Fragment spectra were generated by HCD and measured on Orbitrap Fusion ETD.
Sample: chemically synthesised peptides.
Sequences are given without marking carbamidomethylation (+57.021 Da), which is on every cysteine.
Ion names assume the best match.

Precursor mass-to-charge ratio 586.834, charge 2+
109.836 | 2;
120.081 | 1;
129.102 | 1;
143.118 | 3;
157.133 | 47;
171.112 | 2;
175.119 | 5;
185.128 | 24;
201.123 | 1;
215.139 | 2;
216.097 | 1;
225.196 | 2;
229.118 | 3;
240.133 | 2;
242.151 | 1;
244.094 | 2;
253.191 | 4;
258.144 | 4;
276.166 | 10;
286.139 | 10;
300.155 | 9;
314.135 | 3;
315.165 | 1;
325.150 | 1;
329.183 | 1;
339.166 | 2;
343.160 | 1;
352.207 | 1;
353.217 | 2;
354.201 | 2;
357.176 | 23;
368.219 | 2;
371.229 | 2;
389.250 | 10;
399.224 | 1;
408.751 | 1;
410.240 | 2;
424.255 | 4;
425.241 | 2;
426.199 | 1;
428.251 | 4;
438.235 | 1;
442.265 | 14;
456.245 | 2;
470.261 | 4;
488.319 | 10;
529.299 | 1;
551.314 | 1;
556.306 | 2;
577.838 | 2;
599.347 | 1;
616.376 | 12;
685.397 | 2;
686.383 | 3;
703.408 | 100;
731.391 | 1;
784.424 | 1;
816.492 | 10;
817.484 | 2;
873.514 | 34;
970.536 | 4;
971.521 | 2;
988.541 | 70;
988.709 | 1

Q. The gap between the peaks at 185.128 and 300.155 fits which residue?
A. The difference is 115.027, which corresponds to aspartate (D), residue mass 115.027.

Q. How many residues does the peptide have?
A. 11 residues in total.

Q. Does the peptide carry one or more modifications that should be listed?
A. None to report.

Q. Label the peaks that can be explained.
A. 175.119: y1 +R, 276.166: y2 +T, 389.250: y3 +L, 488.319: y4 +V, 616.376: y5 +Q, 703.408: y6 +S, 352.207: y6^2+, 816.492: y7 +I, 408.751: y7^2+, 873.514: y8 +G, 988.541: y9 +D, 551.314: y10^2+ +L, 185.128: b2 +AL, 300.155: b3 +D, 357.176: b4 +G, 470.261: b5 +I, 784.424: b8 +SQV, 599.347: y5-NH3, 685.397: y6-H2O, 686.383: y6-NH3, 428.251: y8-H2O^2+, 970.536: y9-H2O, 971.521: y9-NH3, 339.166: b4-H2O, 157.133: a2, 329.183: a4, 442.265: a5, 143.118: GI-CO internal, 171.112: GI internal, 201.123: IS internal, 215.139: LT internal, 216.097: SQ internal, 229.118: LD internal, 240.133: GIS-H2O internal, 258.144: GIS internal, 286.139: LDG internal, 315.165: SQV internal, 399.224: LDGI internal, 817.484: y7 M+1

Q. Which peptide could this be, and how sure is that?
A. ALDGISQVLTR
Match confidence: 99%

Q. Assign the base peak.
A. The peak at m/z 703.408 is the ion y6, which here means the last 6 residues (SQVLTR), charge 1+.

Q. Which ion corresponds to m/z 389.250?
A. What appears at m/z 389.250 is y3, namely the last 3 residues (LTR), charge 1+.

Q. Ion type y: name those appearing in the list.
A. y1, y2, y3, y4, y5, y6, y7, y8, y9 and y10.